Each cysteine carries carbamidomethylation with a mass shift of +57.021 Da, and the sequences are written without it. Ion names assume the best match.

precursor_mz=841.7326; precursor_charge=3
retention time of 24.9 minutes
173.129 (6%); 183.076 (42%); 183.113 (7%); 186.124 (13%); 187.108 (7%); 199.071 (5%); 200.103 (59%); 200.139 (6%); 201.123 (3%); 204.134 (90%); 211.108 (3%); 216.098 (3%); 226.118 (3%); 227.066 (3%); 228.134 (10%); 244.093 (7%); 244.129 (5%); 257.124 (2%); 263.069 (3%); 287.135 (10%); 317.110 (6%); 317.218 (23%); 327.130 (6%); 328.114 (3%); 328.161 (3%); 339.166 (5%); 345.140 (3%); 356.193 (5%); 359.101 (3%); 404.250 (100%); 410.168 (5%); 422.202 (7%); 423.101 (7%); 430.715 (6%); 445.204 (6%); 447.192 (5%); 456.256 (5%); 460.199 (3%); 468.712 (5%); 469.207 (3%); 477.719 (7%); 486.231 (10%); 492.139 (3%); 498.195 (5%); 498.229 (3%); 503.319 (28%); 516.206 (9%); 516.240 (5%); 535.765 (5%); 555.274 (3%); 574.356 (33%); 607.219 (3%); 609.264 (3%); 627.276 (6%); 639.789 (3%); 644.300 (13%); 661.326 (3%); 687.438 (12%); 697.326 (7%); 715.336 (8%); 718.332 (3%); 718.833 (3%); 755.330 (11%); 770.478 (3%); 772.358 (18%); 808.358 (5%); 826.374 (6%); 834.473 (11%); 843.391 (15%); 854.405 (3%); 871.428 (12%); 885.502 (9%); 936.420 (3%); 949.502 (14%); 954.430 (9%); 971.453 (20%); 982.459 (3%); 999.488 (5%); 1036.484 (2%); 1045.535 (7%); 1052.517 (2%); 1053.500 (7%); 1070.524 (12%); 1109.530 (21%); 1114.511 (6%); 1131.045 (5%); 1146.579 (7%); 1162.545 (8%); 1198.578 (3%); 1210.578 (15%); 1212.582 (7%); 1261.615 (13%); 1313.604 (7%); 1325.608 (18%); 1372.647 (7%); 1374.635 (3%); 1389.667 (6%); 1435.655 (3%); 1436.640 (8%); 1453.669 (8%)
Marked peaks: y2 at 204.134 | y3 at 317.218 | y4 at 404.250 | y5 at 503.319 | y6 at 574.356 | y7 at 687.438 | y8 at 834.473 | y9 at 949.502 | y10 at 1109.530 | y10++ at 555.274 | y11 at 1210.578 | y12 at 1325.608 | y13 at 1453.669 | y21++ at 1162.545 | b2 at 200.103 | b3 at 287.135 | b5 at 516.206 | b6 at 644.300 | b7 at 715.336 | b8 at 843.391 | b8++ at 422.202 | b9 at 971.453 | b9++ at 486.231 | b10 at 1070.524 | b10++ at 535.765 | b11 at 1198.578 | b12 at 1313.604 | y2-H2O at 186.124 | y2-NH3 at 187.108 | y8-CH4SO at 770.478 | y9-CH4SO at 885.502 | y10-CH4SO at 1045.535 | y11-CH4SO at 1146.579 | y12-CH4SO at 1261.615 | y13-CH4SO at 1389.667 | y13-H2O at 1435.655 | y13-NH3 at 1436.640 | y13-H2O++ at 718.332 | b2-NH3 at 183.076 | b5-H2O at 498.195 | b6-NH3 at 627.276 | b7-H2O at 697.326 | b8-NH3 at 826.374 | b9-NH3 at 954.430 | b9-NH3++ at 477.719 | b10-H2O at 1052.517 | b10-NH3 at 1053.500 | int. SI-CO at 173.129 | int. SI-H2O at 183.113 | int. KA at 200.139 | int. SI at 201.123 | int. QS at 216.098 | int. QV at 228.134 | int. QD at 244.093 | int. DK at 244.129 | int. QQ at 257.124 | int. DM[Oxidation] at 263.069 | int. SND at 317.110 | int. QDT-H2O at 327.130 | int. AQQ at 328.161 | int. QDT at 345.140 | int. QQV at 356.193 | int. CDM[Oxidation] at 423.101 | int. SNDK at 445.204 | int. DM[Oxidation]LA at 447.192 | int. KAQQ at 456.256 | int. DTCD at 492.139 | y13-H2O++ 13C at 718.833
Candidate: AQSNDKAQQVQDTCDM[Oxidation]LAVSIGK
Estimated probability: 99%
Mods: oxidation on M16
Formula: C101H171N31O40S2
Precursor mass error: +0.7 ppm
Share of listed intensity explained: 85%
From protein: Transaldolase (tal, B6ERE2)
Protein positions: 61-83
Taxon: Aliivibrio salmonicida
Measured neutral mass: 2522.176 Da
Residues the ladder does not order: A1-Q2, N4-D5, G22-K23

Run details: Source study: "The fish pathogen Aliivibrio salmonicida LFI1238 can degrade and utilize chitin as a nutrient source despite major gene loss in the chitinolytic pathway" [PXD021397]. The sample was prepared from Aliivibrio salmonicida LFI1238. Sample details: strain: LFI1238; medium: minimal medium with 1% beta-chitin as sole carbon source; time: mid-exponential phase. For digestion, trypsin was used. Spectra were recorded on Q Exactive using HCD fragmentation.